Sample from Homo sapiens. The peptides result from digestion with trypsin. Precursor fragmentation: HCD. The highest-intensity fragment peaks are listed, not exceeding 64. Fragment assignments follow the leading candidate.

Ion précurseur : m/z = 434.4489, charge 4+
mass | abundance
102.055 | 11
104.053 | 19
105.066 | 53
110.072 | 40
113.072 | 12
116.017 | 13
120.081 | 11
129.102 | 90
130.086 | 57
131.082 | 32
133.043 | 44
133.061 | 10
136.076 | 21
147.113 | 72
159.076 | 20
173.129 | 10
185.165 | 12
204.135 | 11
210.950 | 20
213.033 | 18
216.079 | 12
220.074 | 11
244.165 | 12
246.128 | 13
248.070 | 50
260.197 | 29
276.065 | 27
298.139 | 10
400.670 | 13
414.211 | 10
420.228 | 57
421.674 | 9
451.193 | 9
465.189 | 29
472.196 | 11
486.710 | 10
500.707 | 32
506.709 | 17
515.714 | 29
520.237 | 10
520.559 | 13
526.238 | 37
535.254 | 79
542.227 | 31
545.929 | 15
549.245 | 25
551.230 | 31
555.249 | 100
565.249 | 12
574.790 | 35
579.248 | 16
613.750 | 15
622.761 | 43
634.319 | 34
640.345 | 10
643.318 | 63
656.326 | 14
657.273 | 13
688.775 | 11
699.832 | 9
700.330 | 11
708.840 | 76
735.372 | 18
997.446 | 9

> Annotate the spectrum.
147.113 -> y1 +K, 260.197 -> y2 +L, 420.228 -> y3 +C[+57.0215], 535.254 -> y4 +D, 634.319 -> y5 +V, 735.372 -> y6 +T, 574.790 -> y9^2+ +RQE, 643.318 -> y10^2+ +H, 708.840 -> y11^2+ +M, 526.238 -> y12^3+ +C[+57.0215], 555.249 -> y13^3+ +S, 159.076 -> b2 +AS, 500.707 -> b8^2+, 551.230 -> b9^2+ +T, 129.102 -> y1-H2O, 130.086 -> y1-NH3, 699.832 -> y11-H2O^2+, 700.330 -> y11-NH3^2+, 542.227 -> b9-H2O^2+, 131.082 -> a2, 220.074 -> SC[+57.0215]-CO internal, 248.070 -> SC[+57.0215] internal, 276.065 -> DC[+57.0215] internal, 414.211 -> RQE internal, 102.055 -> immonium E, 104.053 -> immonium M, 110.072 -> immonium H, 133.043 -> immonium C(cam)

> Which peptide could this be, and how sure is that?
ASC[+57.0215]MHRQETVDC[+57.0215]LK
Certainty: confident
Other possibilities: n/a

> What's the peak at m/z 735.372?
m/z 735.372 represents y6, namely the last 6 residues (TVDCLK), charge 1+.

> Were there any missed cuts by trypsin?
No cut occurred after R6, so the count is 1.

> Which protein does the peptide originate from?
Calcium/calmodulin-dependent protein kinase type II subunit alpha (CAMK2A, Q9UQM7), residues 278 to 291.

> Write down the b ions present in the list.
b2, b8 and b9.